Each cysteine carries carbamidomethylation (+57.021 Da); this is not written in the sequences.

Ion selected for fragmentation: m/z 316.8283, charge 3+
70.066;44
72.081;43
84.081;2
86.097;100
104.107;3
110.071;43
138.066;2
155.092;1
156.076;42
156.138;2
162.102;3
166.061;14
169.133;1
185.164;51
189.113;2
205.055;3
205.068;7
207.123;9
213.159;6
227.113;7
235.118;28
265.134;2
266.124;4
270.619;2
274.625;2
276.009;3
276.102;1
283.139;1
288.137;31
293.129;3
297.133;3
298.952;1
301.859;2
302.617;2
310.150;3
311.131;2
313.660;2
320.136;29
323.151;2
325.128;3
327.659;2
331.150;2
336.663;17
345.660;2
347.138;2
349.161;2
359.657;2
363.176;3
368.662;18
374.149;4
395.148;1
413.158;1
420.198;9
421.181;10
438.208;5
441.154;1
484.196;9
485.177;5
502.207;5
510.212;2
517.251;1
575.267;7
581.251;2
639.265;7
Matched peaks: 156.076 = y1; 227.113 = y2; 374.149 = y3; 502.207 = y4; 639.265 = y5; 320.136 = y5^2; 368.662 = y6^2; 213.159 = b2; 138.066 = y1-H2O; 310.150 = y3-CH4SO; 438.208 = y4-CH4SO; 484.196 = y4-H2O; 485.177 = y4-NH3; 575.267 = y5-CH4SO; 288.137 = y5-CH4SO^2; 336.663 = y6-CH4SO^2; 185.164 = a2; 207.123 = internal-PH-CO; 235.118 = internal-PH; 266.124 = internal-HQ; 276.102 = internal-QM[Oxidation]; 347.138 = internal-QM[Oxidation]A; 363.176 = internal-PHQ; 413.158 = internal-HQM[Oxidation]; 510.212 = internal-PHQM[Oxidation]; 581.251 = internal-PHQM[Oxidation]A; 70.066 = P immonium; 72.081 = V immonium; 86.097 = L/I immonium; 110.071 = H immonium
Peptide call: LVPHQM[Oxidation]AH
Certainty: confident, 99%
Alternative assignments: none
Modified residues: oxidation on M6; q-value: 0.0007; Observed mass: 947.463 Da; Residues whose order the peaks leave open: L1-V2

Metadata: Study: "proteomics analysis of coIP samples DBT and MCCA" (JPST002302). Source organism: Mus musculus. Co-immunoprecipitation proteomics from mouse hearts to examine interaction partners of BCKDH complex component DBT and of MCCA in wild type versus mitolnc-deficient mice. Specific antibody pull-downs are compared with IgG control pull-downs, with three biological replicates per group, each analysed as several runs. The sample: genotype: wild type; treatment: anti-MCCA antibody pull-down. Digestion: trypsin. Precursors were fragmented using HCD; instrument: Q Exactive.